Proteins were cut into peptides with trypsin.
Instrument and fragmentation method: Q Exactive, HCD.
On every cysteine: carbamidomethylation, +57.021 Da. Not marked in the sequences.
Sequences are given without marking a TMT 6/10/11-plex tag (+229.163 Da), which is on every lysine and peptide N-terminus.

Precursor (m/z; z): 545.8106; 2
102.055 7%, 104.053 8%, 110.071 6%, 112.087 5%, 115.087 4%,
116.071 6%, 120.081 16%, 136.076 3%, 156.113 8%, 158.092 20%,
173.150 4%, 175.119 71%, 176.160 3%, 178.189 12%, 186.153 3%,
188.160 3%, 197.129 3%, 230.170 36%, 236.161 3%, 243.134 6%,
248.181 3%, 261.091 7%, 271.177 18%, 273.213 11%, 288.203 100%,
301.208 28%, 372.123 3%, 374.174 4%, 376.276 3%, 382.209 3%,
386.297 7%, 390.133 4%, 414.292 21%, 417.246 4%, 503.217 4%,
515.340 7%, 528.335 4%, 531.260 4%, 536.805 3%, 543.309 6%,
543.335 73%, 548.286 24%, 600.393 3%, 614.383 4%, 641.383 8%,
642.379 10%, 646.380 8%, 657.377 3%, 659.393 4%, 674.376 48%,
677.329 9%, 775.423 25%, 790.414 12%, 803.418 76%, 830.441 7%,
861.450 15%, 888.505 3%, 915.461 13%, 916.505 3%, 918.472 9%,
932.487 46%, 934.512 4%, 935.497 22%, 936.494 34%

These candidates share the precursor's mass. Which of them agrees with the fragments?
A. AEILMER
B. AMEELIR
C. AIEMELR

Candidate C. Count the b and y ions that match: 6 for A, 6 for B and 12 for C.

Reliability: 0.99
Assigned peaks:
ion	m/z
y(1)	175.119
y(2)	288.203
y(3)	417.246
y(4)	548.286
y(5)	677.329
y(6)	790.414
b(1)	301.208
b(2)	414.292
b(3)	543.335
b(4)	674.376
b(5)	803.418
b(6)	916.505
y(1)-NH3	158.092
y(2)-NH3	271.177
y(4)-NH3	531.260
a(1)	273.213
a(2)	386.297
a(3)	515.340
a(4)	646.380
a(5)	775.423
a(6)	888.505
p-H2O++	536.805
int. IE	243.134
int. EM	261.091
int. EME-H2O	372.123
int. IEM	374.174
int. EME	390.133
int. IEME	503.217
Imm-E	102.055
Imm-M	104.053
Imm-R-NH3	112.087
cleaved tag	230.170